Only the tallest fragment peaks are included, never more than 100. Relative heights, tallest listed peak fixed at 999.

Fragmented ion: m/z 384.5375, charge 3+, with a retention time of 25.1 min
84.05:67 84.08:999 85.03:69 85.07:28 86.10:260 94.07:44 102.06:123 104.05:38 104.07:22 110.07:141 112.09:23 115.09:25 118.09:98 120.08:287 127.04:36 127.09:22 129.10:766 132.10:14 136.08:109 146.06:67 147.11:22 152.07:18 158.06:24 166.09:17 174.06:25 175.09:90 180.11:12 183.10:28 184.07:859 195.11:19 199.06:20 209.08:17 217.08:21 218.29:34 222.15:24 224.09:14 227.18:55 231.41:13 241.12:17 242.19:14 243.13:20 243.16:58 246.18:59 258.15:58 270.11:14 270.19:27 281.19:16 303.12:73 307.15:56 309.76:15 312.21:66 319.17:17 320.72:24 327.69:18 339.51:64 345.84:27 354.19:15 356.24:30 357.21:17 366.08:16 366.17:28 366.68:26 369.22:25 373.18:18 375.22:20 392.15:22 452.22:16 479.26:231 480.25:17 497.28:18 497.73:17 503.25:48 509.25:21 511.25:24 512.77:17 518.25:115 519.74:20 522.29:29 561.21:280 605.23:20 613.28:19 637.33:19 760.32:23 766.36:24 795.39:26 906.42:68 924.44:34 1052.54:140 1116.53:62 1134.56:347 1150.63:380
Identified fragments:
- y1+, 118.09
- y2+, 246.18
- y3+, 375.22
- y4+, 522.29
- y5+, 637.33
- y6+, 766.36
- b2+, 258.15
- b7+, 906.42
- y3-H2O+, 357.21
- y8-H2O++, 503.25
- b2-NH3+, 241.12
- b3-NH3+, 369.22
- b4-H2O+, 497.28
- b5-NH3+, 613.28
- b5-NH3++, 307.15
- b8-NH3++, 509.25
- immonium E-H2O, 84.05
- immonium K-NH3, 84.08
- immonium E, 102.06
- immonium F, 120.08
Candidate: KEKEDFEKV
Certainty: 90%
Alternatives: none in contention
Modified residues: none
Formula: C51H82N12O18
Mass error: +3.2 ppm
Share of listed intensity explained: 28%
Organism: Homo sapiens
Measured neutral mass: 1150.591 Da
Order not fixed by the main ion series: K1-E2

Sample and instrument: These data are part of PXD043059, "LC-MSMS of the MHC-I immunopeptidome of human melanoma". This one is from Homo sapiens. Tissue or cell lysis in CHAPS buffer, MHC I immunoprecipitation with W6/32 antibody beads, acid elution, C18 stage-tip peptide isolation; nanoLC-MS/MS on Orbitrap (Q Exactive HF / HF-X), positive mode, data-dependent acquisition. Recorded for this sample: extract: MHC class I immunoprecipitated peptides. Which protease was used? None; the peptides were measured undigested.